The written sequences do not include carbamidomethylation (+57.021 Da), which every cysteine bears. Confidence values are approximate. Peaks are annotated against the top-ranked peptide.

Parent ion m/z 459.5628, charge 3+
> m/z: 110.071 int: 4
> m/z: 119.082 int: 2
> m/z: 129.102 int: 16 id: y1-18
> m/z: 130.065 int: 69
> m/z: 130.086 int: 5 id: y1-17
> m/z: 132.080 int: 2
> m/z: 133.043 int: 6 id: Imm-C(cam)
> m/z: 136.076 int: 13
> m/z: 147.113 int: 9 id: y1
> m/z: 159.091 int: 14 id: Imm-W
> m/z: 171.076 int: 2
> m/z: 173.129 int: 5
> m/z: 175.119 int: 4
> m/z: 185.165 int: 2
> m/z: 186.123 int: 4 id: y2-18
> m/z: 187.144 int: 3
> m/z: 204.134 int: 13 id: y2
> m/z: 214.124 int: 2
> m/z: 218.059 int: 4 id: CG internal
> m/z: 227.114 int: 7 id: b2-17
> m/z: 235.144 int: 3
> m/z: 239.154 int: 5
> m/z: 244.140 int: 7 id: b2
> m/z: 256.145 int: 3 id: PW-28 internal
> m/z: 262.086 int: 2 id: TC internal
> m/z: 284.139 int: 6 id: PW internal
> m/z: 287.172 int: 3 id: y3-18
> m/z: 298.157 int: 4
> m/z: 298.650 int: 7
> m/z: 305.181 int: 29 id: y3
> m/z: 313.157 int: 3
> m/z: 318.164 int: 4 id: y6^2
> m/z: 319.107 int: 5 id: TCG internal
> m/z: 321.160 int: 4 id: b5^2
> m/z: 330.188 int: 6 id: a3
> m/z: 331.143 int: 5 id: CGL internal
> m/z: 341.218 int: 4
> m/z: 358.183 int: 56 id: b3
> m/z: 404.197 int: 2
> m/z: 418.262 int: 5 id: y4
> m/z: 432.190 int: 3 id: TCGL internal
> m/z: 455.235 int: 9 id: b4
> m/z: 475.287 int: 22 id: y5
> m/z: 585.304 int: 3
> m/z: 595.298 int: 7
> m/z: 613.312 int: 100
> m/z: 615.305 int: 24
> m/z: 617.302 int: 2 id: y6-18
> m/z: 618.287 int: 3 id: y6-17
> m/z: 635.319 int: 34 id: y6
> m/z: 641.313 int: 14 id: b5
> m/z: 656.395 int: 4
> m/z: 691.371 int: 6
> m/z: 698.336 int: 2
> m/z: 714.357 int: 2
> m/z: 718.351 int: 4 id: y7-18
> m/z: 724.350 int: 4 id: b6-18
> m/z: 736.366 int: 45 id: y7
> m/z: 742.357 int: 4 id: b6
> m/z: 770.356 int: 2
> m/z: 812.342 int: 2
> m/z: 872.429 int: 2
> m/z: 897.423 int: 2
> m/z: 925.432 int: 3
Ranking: {"SRNPWTCGLTGK": 0.99}
Chemical formula: C58H93N19O18S; Theoretical neutral mass: 1375.6667 Da; Precursor mass error: -0.1 ppm; Explained intensity: 55%; Bonds covered: 10 of 11; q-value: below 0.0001; Source protein: Phenylacetyl-CoA ligase (SMACR_01356, A0A8S8ZUW7); Position in protein: 39-50; Species: Sordaria macrospora; Observed mass: 1375.667 Da; Order not fixed by the main ion series: S1-R2

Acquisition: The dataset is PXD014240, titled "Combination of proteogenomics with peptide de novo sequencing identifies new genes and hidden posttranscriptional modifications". Sample species: Sordaria macrospora. Sample details: strain: R19027 (wild type); genotype: wild type; genome: PRJNA391581; material: mycelium; time: 7 days; medium: BMM liquid medium; method: trypsin digestion, pH 8. Protein cleavage by trypsin.